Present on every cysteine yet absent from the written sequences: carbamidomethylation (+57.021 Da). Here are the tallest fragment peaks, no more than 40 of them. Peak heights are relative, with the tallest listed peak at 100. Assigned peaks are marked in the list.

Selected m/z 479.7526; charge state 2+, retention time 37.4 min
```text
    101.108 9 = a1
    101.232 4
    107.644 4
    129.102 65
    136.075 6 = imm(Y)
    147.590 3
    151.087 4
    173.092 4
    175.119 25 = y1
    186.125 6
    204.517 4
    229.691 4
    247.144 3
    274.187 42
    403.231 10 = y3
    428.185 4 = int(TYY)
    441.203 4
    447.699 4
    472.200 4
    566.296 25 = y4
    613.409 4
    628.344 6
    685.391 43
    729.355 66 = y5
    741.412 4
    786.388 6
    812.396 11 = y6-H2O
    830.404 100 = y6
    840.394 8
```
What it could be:
1. KTYYVER, 99%
Mods: none | Chemical formula: C44H67N11O13 | Monoisotopic mass: 957.4920 Da | Precursor error: -1.4 ppm | Intensity explained: 53% | Cleavages seen: 5 of 6 | From protein: Large ribosomal subunit protein mL49 (IMG2, P25642) | Location: 64-70

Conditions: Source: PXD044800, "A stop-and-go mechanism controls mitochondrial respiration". Sample origin: Saccharomyces cerevisiae. Sample conditions: material: mitochondria. Proteins were subjected to digestion with trypsin. What were the spectra measured on? Orbitrap Exploris 480.